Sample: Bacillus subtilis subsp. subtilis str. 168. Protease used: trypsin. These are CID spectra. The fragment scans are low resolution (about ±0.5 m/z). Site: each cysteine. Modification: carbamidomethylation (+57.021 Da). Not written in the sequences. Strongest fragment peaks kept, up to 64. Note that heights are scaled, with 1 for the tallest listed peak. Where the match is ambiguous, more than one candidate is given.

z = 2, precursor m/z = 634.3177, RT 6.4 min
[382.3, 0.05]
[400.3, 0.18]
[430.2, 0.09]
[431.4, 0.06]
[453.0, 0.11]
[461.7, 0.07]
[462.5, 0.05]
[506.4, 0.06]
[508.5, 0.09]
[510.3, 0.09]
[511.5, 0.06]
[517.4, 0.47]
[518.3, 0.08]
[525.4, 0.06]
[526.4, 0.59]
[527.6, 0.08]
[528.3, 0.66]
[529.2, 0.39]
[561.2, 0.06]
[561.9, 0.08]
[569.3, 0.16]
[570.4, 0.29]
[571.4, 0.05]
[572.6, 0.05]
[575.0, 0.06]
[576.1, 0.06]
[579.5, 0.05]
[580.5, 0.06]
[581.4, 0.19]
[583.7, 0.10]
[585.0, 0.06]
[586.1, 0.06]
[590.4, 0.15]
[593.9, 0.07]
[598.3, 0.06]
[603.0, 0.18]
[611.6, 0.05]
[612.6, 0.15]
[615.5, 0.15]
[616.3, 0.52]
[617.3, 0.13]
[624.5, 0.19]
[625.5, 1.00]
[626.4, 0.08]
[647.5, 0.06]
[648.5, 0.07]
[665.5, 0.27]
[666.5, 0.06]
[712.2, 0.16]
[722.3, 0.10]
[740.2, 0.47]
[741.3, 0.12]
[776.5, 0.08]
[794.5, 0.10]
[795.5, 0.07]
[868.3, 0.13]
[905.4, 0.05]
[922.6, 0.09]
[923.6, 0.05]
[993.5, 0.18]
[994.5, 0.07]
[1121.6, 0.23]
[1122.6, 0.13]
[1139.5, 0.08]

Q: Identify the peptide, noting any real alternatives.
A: TDEQEHPGVKK (prob. 0.99)

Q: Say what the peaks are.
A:
625.5,precursor-H2O²⁺
528.3,y5
526.4,y9²⁺
517.4,y9-H2O²⁺
740.2,b6
665.5,y6
1121.6,b10
993.5,b9
1122.6,b10 13C
741.3,b6 13C
722.3,b6-H2O
794.5,y7
583.7,y10²⁺
922.6,y8
510.3,y5-H2O
776.5,y7-H2O
994.5,b9 13C
648.5,y6-NH3
666.5,y6 13C
923.6,y8 13C
905.4,y8-NH3